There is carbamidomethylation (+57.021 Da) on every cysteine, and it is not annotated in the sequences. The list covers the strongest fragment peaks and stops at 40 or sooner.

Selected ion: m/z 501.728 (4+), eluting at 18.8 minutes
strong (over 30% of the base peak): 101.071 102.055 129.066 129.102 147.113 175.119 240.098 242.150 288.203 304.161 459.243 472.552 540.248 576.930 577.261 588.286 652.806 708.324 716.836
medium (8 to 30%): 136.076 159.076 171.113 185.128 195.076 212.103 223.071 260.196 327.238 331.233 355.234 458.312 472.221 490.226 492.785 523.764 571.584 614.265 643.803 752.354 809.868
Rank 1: EQQDAQEEEKREAEER
How sure: confident
PTMs: none | Monoisotopic mass: 2002.8828 Da | Intensity explained: 44% | Bonds covered: 9 of 15 | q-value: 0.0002 | Species: Marchantia polymorpha | Residues whose order the peaks leave open: E1-Q3, K10-E14
Peak labels: {"y1": 175.119, "y2": 304.161, "y7++": 459.243, "y8++": 523.764, "y9++": 588.286, "y10++": 652.806, "y11++": 716.836, "y12++": 752.354, "y13++": 809.868, "y13+++": 540.248, "y10-H2O++": 643.803, "y11-NH3++": 708.324, "b2-H2O": 240.098, "a1": 102.055, "imm. Q": 101.071}

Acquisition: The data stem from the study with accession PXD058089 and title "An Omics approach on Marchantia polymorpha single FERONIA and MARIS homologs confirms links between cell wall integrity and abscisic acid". The biological material was derived from Marchantia polymorpha. The sample: run type: fraction series; material: thallus with rhizoids; pooled conditions: Tak-1, Tak-2, Mpfer-1, Mpmri-1; extract: strong cation exchange fractionation; fraction: SCX fraction 6. Proteins were digested with trypsin. Instrument: Q Exactive Plus; fragmentation: HCD.